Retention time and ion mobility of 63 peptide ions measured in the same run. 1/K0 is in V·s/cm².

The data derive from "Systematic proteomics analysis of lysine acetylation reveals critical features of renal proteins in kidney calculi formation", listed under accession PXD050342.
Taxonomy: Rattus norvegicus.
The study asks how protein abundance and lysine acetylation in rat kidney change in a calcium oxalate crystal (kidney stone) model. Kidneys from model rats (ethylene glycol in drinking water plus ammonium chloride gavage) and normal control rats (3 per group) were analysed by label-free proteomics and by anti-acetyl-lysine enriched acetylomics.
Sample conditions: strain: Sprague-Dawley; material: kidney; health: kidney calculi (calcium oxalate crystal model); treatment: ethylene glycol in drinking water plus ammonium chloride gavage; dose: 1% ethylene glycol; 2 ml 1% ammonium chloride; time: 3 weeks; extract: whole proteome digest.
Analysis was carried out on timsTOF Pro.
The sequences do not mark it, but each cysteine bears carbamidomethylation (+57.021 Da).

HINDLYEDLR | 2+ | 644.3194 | 37.8 min | 0.987
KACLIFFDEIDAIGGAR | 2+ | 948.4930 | 78.6 min | 1.174
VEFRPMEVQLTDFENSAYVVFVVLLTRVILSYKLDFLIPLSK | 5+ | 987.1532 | 90.0 min | 1.123
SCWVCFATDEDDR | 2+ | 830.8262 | 51.7 min | 1.087
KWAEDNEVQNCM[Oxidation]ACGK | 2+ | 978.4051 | 20.5 min | 1.140
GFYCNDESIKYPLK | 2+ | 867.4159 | 42.0 min | 1.124
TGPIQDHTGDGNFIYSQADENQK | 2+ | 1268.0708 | 35.2 min | 1.300
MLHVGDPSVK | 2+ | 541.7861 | 20.0 min | 0.905
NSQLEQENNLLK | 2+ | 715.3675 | 31.0 min | 1.004
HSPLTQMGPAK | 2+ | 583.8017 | 14.4 min | 0.915
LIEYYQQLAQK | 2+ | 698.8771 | 44.9 min | 1.028
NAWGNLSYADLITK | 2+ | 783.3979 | 71.8 min | 1.075
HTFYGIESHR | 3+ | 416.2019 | 14.4 min | 0.767
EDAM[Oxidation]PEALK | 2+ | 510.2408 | 23.2 min | 0.868
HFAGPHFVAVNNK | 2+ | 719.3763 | 23.0 min | 1.032
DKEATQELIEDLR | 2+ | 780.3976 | 49.4 min | 1.066
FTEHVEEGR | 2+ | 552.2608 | 8.8 min | 0.908
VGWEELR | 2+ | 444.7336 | 37.1 min | 0.827
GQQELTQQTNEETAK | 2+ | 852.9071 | 10.2 min | 1.087
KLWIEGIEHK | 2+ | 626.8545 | 34.7 min | 0.976
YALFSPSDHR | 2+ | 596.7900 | 30.6 min | 0.952
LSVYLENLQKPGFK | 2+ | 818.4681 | 53.5 min | 1.121
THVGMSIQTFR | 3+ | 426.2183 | 32.4 min | 0.773
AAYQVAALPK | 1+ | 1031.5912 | 33.0 min | 1.358
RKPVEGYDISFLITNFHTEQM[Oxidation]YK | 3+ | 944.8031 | 66.8 min | 1.152
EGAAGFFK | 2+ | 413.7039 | 31.1 min | 0.764
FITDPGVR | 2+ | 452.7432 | 26.7 min | 0.809
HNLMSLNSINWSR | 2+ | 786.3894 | 54.2 min | 1.065
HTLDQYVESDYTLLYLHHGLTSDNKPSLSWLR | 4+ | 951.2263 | 76.2 min | 1.122
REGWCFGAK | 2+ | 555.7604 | 23.5 min | 0.876
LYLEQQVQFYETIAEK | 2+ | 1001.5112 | 77.9 min | 1.226
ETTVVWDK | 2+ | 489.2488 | 25.9 min | 0.833
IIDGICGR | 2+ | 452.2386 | 22.9 min | 0.811
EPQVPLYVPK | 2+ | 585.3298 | 49.3 min | 0.925
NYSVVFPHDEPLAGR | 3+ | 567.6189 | 47.8 min | 0.809
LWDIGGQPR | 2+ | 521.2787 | 42.0 min | 0.881
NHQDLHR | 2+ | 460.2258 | 4.3 min | 0.808
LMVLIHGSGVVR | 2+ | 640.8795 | 43.4 min | 0.997
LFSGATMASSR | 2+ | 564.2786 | 26.8 min | 0.900
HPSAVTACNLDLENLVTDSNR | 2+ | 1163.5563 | 59.9 min | 1.295
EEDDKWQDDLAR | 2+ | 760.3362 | 26.6 min | 1.007
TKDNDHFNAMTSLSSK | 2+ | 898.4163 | 21.9 min | 1.138
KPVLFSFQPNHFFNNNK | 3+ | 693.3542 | 61.0 min | 0.896
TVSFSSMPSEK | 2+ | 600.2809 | 30.5 min | 0.922
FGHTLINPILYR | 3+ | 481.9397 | 59.5 min | 0.870
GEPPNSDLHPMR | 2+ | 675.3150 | 14.0 min | 0.987
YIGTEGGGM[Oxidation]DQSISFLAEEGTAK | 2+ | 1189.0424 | 58.2 min | 1.300
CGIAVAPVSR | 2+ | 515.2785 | 26.9 min | 0.866
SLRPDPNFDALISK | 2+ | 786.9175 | 52.7 min | 1.080
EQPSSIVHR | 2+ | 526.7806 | 9.6 min | 0.878
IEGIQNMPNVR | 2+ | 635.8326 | 38.2 min | 0.960
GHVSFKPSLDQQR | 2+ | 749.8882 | 17.1 min | 1.049
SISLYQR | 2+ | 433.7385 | 24.0 min | 0.804
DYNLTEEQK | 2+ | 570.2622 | 17.5 min | 0.914
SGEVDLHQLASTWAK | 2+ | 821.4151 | 57.7 min | 1.126
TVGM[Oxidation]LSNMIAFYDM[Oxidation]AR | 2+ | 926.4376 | 78.4 min | 1.181
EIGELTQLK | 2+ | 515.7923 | 37.6 min | 0.875
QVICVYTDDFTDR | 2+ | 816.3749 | 51.7 min | 1.088
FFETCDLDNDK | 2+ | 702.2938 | 36.9 min | 0.997
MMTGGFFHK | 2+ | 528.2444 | 31.6 min | 0.888
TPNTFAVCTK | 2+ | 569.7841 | 23.2 min | 0.908
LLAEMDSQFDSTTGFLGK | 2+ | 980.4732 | 72.8 min | 1.191
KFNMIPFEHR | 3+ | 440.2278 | 38.1 min | 0.772